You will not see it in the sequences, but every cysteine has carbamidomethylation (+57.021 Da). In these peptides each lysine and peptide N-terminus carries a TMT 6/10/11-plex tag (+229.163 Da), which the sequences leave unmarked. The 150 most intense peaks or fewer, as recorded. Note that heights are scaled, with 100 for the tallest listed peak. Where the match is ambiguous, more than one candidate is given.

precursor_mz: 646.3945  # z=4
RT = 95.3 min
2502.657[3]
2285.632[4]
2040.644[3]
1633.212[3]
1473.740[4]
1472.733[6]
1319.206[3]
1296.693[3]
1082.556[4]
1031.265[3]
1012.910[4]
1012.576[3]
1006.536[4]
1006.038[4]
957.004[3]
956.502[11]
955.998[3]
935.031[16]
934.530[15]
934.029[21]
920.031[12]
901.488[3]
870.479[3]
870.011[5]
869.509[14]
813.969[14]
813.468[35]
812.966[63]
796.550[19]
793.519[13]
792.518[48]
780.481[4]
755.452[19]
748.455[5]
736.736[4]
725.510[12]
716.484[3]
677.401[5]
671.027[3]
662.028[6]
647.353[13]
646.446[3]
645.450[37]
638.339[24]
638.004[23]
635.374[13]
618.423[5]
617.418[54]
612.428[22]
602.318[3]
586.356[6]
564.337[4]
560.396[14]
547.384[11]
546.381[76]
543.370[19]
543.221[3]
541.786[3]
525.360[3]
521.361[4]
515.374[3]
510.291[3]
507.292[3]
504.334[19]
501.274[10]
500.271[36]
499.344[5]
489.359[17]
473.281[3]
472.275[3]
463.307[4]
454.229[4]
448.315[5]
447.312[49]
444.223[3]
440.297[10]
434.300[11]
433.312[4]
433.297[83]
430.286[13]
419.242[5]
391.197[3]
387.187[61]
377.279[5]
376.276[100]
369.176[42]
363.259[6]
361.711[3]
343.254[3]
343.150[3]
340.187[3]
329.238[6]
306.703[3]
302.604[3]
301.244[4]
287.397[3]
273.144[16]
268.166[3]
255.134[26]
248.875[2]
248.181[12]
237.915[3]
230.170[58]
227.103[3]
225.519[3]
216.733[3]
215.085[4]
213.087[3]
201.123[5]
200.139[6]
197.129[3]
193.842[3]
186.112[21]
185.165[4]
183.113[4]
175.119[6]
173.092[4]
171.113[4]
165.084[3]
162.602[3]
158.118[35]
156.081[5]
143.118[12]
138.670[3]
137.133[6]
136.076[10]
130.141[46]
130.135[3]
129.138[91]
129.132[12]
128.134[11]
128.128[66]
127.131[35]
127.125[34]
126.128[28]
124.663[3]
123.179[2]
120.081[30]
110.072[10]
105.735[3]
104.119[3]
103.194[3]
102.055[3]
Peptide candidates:
* LSIPDFLRPLQDLEVGLAK	0.90
Mods: only the fixed ones; Elemental formula: C114[13C]8H202N26[15N]2O32; Calculated mass: 2581.5249 Da; Taxon: Mus musculus; Order not fixed by the main ion series: P4-D5, F6-R8, P9-D12
Fragment ions:
| m/z | ion |
|---|---|
| 102.055 | immonium E |
| 120.081 | immonium F |
| 126.128 | reporter |
| 127.125 | reporter |
| 127.131 | reporter |
| 128.128 | reporter |
| 128.134 | reporter |
| 129.132 | reporter |
| 129.138 | reporter |
| 130.135 | reporter |
| 130.141 | reporter |
| 230.170 | whole tag |
| 343.254 | b(1) |
| 376.276 | y(1) |
| 377.279 | y(1) iso1 |
| 430.286 | b(2) |
| 447.312 | y(2) |
| 448.315 | y(2) iso1 |
| 454.229 | PLQD internal |
| 515.374 | a(3) |
| 525.360 | b(3)-H2O |
| 543.370 | b(3) |
| 560.396 | y(3) |
| 586.356 | b(8)++ |
| 617.418 | y(4) |
| 618.423 | y(4) iso1 |
| 716.484 | y(5) |
| 755.452 | b(5) |
| 812.966 | b(12)++ |
| 813.468 | b(12)++ iso1 |
| 813.969 | b(12)++ iso2 |
| 869.509 | b(13)++ |
| 870.011 | b(13)++ iso1 |
| 934.029 | b(14)++ |
| 934.530 | b(14)++ iso1 |
| 935.031 | b(14)++ iso2 |

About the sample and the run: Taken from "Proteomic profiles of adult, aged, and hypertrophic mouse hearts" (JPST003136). Derived from Mus musculus. Experimental condition: strain: C57BL/6J; material: heart left ventricle. enzyme=trypsin. These are HCD spectra acquired on Q Exactive.